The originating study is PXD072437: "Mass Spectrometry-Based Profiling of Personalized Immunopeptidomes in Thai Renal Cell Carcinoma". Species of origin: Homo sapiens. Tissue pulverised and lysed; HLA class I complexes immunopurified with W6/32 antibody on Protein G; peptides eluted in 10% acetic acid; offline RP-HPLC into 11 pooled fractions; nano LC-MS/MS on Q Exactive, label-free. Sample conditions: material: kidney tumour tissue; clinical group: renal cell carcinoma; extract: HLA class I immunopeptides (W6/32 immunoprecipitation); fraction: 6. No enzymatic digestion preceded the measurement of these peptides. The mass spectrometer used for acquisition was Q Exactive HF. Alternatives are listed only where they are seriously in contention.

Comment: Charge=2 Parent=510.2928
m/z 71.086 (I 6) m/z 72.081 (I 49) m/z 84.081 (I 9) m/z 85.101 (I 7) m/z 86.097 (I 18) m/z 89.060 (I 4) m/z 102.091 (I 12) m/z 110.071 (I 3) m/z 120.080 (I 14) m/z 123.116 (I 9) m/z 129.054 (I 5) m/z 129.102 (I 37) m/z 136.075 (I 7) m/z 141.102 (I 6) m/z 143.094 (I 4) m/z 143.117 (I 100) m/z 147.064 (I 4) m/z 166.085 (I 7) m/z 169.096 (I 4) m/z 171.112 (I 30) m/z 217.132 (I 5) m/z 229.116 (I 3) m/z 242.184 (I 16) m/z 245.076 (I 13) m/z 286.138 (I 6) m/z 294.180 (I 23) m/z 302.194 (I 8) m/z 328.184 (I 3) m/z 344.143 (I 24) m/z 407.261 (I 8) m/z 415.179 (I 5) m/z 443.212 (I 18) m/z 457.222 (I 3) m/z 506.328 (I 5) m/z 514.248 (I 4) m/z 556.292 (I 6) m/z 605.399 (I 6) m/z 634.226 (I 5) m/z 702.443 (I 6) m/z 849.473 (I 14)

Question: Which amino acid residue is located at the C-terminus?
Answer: Phenylalanine (F)

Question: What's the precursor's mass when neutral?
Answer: By the relation M = (m/z − 1.00728) × 2, M is 1018.571 Da.

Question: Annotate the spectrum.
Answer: 166.085 y1 +F, 294.180 y2 +K, 407.261 y3 +L, 506.328 y4 +V, 605.399 y5 +V, 849.473 y7 +DE, 171.112 b2 +AV, 286.138 b3 +D, 415.179 b4 +E, 514.248 b5 +V, 143.117 a2, 229.116 internal-EV, 242.184 internal-LK, 245.076 internal-DE, 328.184 internal-EVV, 344.143 internal-VDE, 443.212 internal-VDEV, 72.081 imm(V), 84.081 imm(K-17), 86.097 imm(L/I), 120.080 imm(F)

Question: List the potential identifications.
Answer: AVDEVVLKF, 0.99

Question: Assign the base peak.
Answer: mz=143.117; ion=a2; description=the first 2 residues (AV), charge 1+, minus CO

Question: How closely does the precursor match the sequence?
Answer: Against the calculated m/z of 510.2922, the error is +1.1 ppm.

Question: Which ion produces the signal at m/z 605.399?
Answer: The peak at m/z 605.399 comes from y5, that is, the last 5 residues (VVLKF), charge 1+.

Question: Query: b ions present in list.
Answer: b2, b3, b4 and b5.